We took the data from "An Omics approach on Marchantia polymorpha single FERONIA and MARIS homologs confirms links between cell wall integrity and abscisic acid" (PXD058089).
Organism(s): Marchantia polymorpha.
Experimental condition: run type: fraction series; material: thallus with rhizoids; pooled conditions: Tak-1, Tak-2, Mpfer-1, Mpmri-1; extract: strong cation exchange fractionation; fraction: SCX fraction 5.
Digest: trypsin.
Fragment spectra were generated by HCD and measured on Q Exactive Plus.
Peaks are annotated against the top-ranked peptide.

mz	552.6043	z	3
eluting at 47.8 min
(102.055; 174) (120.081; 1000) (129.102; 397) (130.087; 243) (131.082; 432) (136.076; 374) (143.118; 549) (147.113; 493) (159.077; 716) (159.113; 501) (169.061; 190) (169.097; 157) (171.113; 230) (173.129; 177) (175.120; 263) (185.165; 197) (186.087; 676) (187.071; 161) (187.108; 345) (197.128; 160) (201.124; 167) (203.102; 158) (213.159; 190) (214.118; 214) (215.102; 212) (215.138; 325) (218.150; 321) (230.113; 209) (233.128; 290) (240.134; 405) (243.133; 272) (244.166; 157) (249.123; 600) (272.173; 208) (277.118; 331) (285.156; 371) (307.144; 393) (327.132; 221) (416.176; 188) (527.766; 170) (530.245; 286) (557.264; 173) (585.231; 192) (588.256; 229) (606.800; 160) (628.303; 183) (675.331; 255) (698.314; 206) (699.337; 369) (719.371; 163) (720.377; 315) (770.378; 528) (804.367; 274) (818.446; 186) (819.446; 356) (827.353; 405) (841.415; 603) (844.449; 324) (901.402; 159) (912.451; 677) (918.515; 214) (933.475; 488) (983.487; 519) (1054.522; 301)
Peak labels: 159.077 = b2, 912.451 = y10, 841.415 = y9, 770.378 = y8, 983.487 = y11, 147.113 = y1, 131.082 = a2, 240.134 = b3-H2O, 129.102 = y1-H2O, 285.156 = int. AAAA, 699.337 = y7, 218.150 = y2, 1054.522 = y12, 130.087 = y1-NH3, 214.118 = int. AAA, 230.113 = int. ASA, 628.303 = y6, 557.264 = y5, 527.766 = y12²⁺, 201.124 = y2-NH3, 606.800 = y14²⁺
Potential peptides:
1. ASVDASAAAAAAAAHSDAK (99%)
PTMs: none; Molecular formula: C67H110N22O27; Calculated monoisotopic mass: 1654.7911 Da; Precursor error: -0.0 ppm; Cleavages seen: 12 of 18; Residues whose order the peaks leave open: A1-S2, V3-A5, S6-A7, H15-D17